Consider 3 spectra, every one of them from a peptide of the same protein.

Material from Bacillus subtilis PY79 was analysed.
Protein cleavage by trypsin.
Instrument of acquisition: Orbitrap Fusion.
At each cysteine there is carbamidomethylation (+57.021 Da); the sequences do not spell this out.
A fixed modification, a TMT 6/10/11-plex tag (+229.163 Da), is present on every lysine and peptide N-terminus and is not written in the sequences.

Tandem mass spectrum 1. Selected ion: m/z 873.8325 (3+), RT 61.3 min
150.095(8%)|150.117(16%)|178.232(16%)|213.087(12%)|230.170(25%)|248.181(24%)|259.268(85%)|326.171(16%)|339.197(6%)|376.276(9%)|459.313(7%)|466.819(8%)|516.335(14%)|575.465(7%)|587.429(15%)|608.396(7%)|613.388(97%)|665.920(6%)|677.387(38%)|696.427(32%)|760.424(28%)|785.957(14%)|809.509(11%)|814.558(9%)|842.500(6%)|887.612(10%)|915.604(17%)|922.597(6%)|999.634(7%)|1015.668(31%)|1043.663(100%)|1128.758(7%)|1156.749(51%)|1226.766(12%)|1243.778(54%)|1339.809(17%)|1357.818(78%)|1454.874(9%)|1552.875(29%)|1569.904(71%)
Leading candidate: KLNTQLSNPDLIM(ox)PGM(ox)K, probability 99%
Identified fragments:
- 213.087: int PD
- 230.170: tag ion
- 326.171: int PDL
- 339.197: y(4)++
- 376.276: y(1)+
- 459.313: y(2)-CH4SO+
- 516.335: y(3)-CH4SO+
- 587.429: b(1)+
- 613.388: b(7)-H2O++
- 677.387: y(4)+
- 760.424: y(5)-CH4SO+
- 814.558: b(3)+
- 887.612: a(4)+
- 915.604: b(4)+
- 1015.668: a(5)+
- 1043.663: b(5)+
- 1128.758: a(6)+
- 1156.749: b(6)+
- 1243.778: b(7)+
- 1339.809: b(8)-H2O+
- 1357.818: b(8)+
- 1454.874: b(9)+
- 1552.875: b(10)-NH3+
- 1569.904: b(10)+

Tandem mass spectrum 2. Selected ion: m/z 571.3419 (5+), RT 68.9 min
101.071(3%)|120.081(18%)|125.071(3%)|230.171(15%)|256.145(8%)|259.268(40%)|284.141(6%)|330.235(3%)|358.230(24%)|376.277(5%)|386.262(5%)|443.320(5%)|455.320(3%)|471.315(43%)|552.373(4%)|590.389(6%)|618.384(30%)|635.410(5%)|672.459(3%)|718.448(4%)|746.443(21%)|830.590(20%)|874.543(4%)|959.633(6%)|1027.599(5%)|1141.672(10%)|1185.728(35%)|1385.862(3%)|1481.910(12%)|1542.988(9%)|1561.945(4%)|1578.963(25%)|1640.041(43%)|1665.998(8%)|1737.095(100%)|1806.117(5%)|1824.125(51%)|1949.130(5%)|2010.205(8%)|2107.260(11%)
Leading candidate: QLFQPWSPPKPEEPKK, probability 99%
Identified fragments:
- 101.071: imm(Q)
- 120.081: imm(F)
- 230.171: tag ion
- 256.145: int PW-CO
- 284.141: int PW
- 330.235: a(1)+
- 358.230: b(1)+
- 376.277: y(1)+
- 443.320: a(2)+
- 455.320: int PK
- 471.315: b(2)+
- 552.373: int PPK
- 590.389: a(3)+
- 618.384: b(3)+
- 718.448: a(4)+
- 746.443: b(4)+
- 830.590: y(3)+
- 959.633: y(4)+
- 1185.728: y(6)+
- 1542.988: y(7)+
- 1640.041: y(8)+
- 1737.095: y(9)+
- 1806.117: y(10)-H2O+
- 1824.125: y(10)+
- 2010.205: y(11)+
- 2107.260: y(12)+

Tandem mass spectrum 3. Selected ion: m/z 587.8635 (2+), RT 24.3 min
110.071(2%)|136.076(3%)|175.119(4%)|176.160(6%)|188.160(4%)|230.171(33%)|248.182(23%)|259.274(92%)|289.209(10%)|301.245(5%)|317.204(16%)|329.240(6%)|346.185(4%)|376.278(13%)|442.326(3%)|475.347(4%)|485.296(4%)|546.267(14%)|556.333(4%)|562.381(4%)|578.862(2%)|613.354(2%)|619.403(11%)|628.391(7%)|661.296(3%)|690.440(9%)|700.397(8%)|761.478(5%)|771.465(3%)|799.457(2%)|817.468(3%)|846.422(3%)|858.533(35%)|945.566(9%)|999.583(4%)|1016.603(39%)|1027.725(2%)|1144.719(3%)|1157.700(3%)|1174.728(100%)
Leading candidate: SPAAGSVK, probability 99%
Identified fragments:
- 230.171: tag ion
- 289.209: a(1)+
- 317.204: b(1)+
- 376.278: y(1)+
- 475.347: y(2)+
- 485.296: b(3)+
- 556.333: b(4)+
- 562.381: y(3)+
- 578.862: prec-H2O++
- 613.354: b(5)+
- 619.403: y(4)+
- 690.440: y(5)+
- 761.478: y(6)+
- 771.465: a(7)+
- 799.457: b(7)+
- 858.533: y(7)+
- 1174.728: prec+

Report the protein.
SpoIVD-associated factor A (safA, O32062).

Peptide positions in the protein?
KLNTQLSNPDLIMPGMK (28-44), SPAAGSVK (63-70), QLFQPWSPPKPEEPKK (124-139).

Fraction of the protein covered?
Coverage = 41/387 residues = 11%.